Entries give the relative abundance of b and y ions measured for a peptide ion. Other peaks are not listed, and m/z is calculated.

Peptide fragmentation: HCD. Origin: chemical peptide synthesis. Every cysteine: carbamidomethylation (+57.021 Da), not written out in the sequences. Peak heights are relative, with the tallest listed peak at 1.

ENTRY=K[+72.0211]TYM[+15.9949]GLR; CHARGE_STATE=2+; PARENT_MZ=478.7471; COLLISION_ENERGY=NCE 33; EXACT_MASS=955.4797
#mass/charge,INTENSITY,label
175.119,0.882,y1
288.203,0.141,y2
302.171,1.000,b2
328.165,0.056,y5^2+
345.224,0.380,y3
378.689,0.019,y6^2+
465.234,0.108,b3
492.260,0.263,y4
612.270,0.036,b4
655.323,0.897,y5
756.371,0.786,y6

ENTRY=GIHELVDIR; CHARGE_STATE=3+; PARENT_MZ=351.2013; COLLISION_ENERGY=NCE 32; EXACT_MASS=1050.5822
#mass/charge,INTENSITY,label
171.113,0.027,b2
175.119,0.398,y1
202.119,0.021,y3^2+
219.111,0.010,b4^2+
275.653,0.016,b5^2+
288.203,1.000,y2
308.172,0.124,b3
403.230,0.925,y3
437.214,0.336,b4
441.246,0.056,y7^2+
502.298,0.103,y4
550.298,0.307,b5
615.382,0.008,y5
649.367,0.023,b6
744.425,0.001,y6
764.394,0.015,b7

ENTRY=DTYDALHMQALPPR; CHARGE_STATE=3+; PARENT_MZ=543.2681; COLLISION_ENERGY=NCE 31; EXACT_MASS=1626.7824
#mass/charge,INTENSITY,label
175.119,1.000,y1
217.082,0.049,b2
272.172,0.072,y2
369.224,0.353,y3
475.255,0.030,y8^2+
482.309,0.020,y4
495.172,0.006,b4
531.797,0.010,y9^2+
553.346,0.064,y5
567.316,0.018,y10^2+
624.830,0.068,y11^2+
681.404,0.067,y6
706.361,0.110,y12^2+
812.445,0.089,y7
949.504,0.042,y8
1133.625,0.007,y10

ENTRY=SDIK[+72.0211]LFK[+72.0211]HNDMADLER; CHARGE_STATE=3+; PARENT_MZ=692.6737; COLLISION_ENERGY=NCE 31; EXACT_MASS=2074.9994
#mass/charge,INTENSITY,label
175.119,0.467,y1
203.066,0.439,b2
304.162,0.053,y2
316.150,0.245,b3
367.679,0.012,y6^2+
417.246,0.484,y3
516.266,0.334,b4
532.273,0.262,y4
550.743,0.545,y9^2+
557.301,0.010,b8^2+
603.310,0.412,y5
614.322,0.021,b9^2+
629.350,0.139,b5
650.801,0.494,y10^2+
671.836,0.007,b10^2+
724.335,0.649,y11^2+
734.350,0.370,y6
737.356,0.028,b11^2+
772.874,0.088,b12^2+
776.419,0.008,b6
780.877,1.000,y12^2+
849.377,0.166,y7
880.935,0.738,y13^2+
937.477,0.286,y14^2+
951.451,0.003,b15^2+
963.420,0.466,y8
976.535,0.013,b7
994.991,0.017,y15^2+
1100.479,0.671,y9
1227.637,0.008,b9
1300.595,0.088,y10
1342.664,0.018,b10
1447.663,0.089,y11
1560.748,0.035,y12

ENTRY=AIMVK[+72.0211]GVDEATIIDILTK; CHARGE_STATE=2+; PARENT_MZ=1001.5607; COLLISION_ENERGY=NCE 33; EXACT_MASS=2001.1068
#mass/charge,INTENSITY,label
147.113,0.115,y1
185.128,0.736,b2
248.160,0.253,y2
316.169,1.000,b3
361.245,0.258,y3
415.237,0.228,b4
474.329,0.235,y4
589.356,0.303,y5
615.353,0.111,b5
672.375,0.071,b6
702.440,0.300,y6
771.443,0.030,b7
794.446,0.043,y14^2+
815.524,0.124,y7
886.470,0.050,b8
916.571,0.191,y8
987.608,0.161,y9
1116.651,0.151,y10
1231.678,0.408,y11
1300.682,0.037,b12
1330.746,0.146,y12
1387.768,0.775,y13
1587.884,0.314,y14
1686.952,0.067,y15

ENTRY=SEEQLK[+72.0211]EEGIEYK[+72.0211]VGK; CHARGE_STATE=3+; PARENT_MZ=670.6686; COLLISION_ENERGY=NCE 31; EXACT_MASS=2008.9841
#mass/charge,INTENSITY,label
147.113,0.482,y1
204.134,0.781,y2
217.082,0.621,b2
303.203,0.555,y3
333.695,0.011,y5^2+
346.124,0.130,b3
394.195,0.092,b6^2+
454.758,0.056,y7^2+
474.183,0.328,b4
503.319,0.327,y4
587.267,0.444,b5
666.382,0.538,y5
712.369,0.056,y11^2+
754.344,0.481,b12^2+
768.911,0.019,y12^2+
787.383,0.144,b6
795.425,1.000,y6
897.462,0.076,y14^2+
903.936,0.021,b14^2+
908.509,0.054,y7
916.426,0.070,b7
965.530,0.343,y8
1045.468,0.030,b8
1094.573,0.088,y9
1102.490,0.168,b9
1223.615,0.127,y10
1344.617,0.023,b11
1423.731,0.011,y11

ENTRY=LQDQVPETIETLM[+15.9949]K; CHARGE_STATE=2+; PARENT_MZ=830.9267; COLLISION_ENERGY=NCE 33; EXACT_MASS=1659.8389
#mass/charge,INTENSITY,label
147.113,0.006,y1
242.150,0.134,b2
357.177,0.101,b3
485.235,0.286,b4
584.304,0.043,b5
588.813,0.004,y10^2+
1077.550,1.000,y9
1176.618,0.389,y10
1304.677,0.144,y11
1419.704,0.161,y12

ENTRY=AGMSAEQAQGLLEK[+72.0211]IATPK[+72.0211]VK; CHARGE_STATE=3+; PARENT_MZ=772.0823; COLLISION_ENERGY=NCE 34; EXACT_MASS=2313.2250
#mass/charge,INTENSITY,label
129.066,0.020,b2
147.113,0.143,y1
246.181,0.054,y2
260.106,0.029,b3
347.138,0.039,b4
418.175,0.026,b5
446.297,0.077,y3
514.821,0.029,y8^2+
543.350,1.000,y4
547.218,0.061,b6
635.884,0.014,y10^2+
644.398,0.425,y5
675.277,0.078,b7
715.435,0.937,y6
746.314,0.103,b8
828.519,0.543,y7
874.372,0.079,b9
931.394,0.144,b10
1028.635,0.202,y8
1044.478,0.188,b11
1157.562,0.089,b12
1157.678,0.139,y9
1270.762,0.072,y10
1286.604,0.204,b13
1486.721,0.025,b14

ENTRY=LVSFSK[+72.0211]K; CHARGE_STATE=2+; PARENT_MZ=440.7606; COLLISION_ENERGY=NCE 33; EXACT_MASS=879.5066
#mass/charge,INTENSITY,label
147.113,0.064,y1
213.160,0.222,b2
300.192,0.016,b3
347.229,0.271,y2
434.261,0.396,y3
581.329,0.145,y4
668.361,1.000,y5
767.430,0.139,y6

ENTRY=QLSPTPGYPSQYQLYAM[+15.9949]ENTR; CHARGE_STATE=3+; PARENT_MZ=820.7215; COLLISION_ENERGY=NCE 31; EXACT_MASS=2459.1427
#mass/charge,INTENSITY,label
175.119,1.000,y1
242.150,0.593,b2
329.182,0.078,b3
333.647,0.067,y5^2+
390.210,0.215,y3
426.235,0.016,b4
450.698,0.037,y7^2+
507.240,0.048,y8^2+
519.252,0.466,y4
527.282,0.178,b5
666.288,0.245,y5
681.357,0.076,b7
737.325,0.657,y6
808.872,0.052,y13^2+
844.420,0.259,b8
890.404,0.049,y14^2+
900.388,0.482,y7
1013.472,0.308,y8
1141.531,0.217,y9
1156.563,0.047,b11
1304.594,0.084,y10
1432.653,0.029,y11
1519.685,0.049,y12